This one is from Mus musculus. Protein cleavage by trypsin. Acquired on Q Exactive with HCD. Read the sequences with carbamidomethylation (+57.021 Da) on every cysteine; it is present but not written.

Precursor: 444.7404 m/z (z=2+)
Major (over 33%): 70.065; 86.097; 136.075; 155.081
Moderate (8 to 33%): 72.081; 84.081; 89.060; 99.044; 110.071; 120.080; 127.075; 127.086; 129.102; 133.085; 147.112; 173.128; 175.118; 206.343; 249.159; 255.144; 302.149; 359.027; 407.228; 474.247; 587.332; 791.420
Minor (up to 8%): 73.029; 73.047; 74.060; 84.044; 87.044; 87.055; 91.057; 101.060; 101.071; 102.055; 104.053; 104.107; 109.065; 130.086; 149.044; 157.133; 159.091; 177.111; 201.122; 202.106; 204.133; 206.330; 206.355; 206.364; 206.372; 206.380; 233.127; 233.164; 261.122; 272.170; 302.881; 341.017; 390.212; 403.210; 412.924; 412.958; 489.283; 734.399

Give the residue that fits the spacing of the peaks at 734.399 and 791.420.
Measured gap 57.021 versus residue mass 57.021: a match to glycine (G).

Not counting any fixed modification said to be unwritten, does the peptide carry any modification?
No, none.

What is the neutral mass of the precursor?
Taking the proton mass 1.00728 off the m/z and then multiplying by 2 gives 887.466 Da.

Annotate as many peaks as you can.
immonium L/I 86.097 | immonium P 70.065 | b2+ 155.081 | y4+ 474.247 | immonium F 120.080 | y7+ 791.420 | b3+ 302.149 | y5+ 587.332 | y1+ 175.118 | y2-NH3+ 255.144 | a2+ 127.086 | y2+ 272.170 | y6+ 734.399 | y3+ 403.210 | immonium M 104.053

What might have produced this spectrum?
PGFLAMPR
Reliability: near certain

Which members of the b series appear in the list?
b2 and b3.